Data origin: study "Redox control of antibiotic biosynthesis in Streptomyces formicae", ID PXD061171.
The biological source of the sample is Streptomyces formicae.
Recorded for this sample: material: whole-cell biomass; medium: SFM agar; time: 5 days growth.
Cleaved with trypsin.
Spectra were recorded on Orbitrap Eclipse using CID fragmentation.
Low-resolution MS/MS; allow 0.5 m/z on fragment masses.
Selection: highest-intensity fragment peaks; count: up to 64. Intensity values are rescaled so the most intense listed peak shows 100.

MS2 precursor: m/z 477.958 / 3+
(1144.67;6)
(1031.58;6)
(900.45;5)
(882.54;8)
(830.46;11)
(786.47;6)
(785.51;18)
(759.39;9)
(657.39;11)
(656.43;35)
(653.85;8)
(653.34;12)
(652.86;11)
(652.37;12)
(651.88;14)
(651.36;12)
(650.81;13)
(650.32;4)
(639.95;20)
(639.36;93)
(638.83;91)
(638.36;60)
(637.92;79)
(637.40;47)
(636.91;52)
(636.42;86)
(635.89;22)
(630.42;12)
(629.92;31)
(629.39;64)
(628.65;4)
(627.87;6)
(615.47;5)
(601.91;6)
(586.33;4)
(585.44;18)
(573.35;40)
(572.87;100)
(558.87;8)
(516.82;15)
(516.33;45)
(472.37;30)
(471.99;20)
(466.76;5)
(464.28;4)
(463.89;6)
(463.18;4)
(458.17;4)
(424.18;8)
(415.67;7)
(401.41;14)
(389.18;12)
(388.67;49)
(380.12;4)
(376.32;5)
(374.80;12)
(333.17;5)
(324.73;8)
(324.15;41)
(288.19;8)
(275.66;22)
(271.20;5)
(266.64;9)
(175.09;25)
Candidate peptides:
- [TMTpro]-ARDEALAIIR [confident]
Calculated monoisotopic mass: 1430.8530 Da
Bond coverage: 9 of 9
Source protein: Phosphomannomutase (KY5_3193c, A0A291Q924)
Protein's organism: Streptomyces formicae
Measured neutral mass: 1430.852 Da
Matched peaks:
(1144.67;6) b8
(1031.58;6) b7
(900.45;5) y8
(882.54;8) y8-H2O
(830.46;11) b5-NH3
(786.47;6) y7 13C
(785.51;18) y7
(759.39;9) b4-NH3
(657.39;11) y6 13C
(656.43;35) y6
(653.85;8) none
(653.34;12) none
(652.86;11) none
(652.37;12) none
(651.88;14) none
(651.36;12) none
(650.81;13) none
(650.32;4) none
(639.95;20) none
(639.36;93) none
(638.83;91) none
(638.36;60) none
(637.92;79) none
(637.40;47) none
(636.91;52) none
(636.42;86) none
(635.89;22) none
(630.42;12) none
(629.92;31) none
(629.39;64) b9^2 or b3-H2O
(628.65;4) none
(627.87;6) none
(615.47;5) none
(601.91;6) none
(586.33;4) y5 13C
(585.44;18) y5
(573.35;40) none
(572.87;100) b8^2
(558.87;8) none
(516.82;15) none
(516.33;45) b7^2
(472.37;30) y4
(471.99;20) none
(466.76;5) none
(464.28;4) none
(463.89;6) none
(463.18;4) none
(458.17;4) none
(424.18;8) b5^2
(415.67;7) none
(401.41;14) y3
(389.18;12) none
(388.67;49) b4^2
(380.12;4) none
(376.32;5) b1
(374.80;12) none
(333.17;5) none
(324.73;8) none
(324.15;41) b3^2
(288.19;8) y2
(275.66;22) none
(271.20;5) y2-NH3
(266.64;9) b2^2
(175.09;25) y1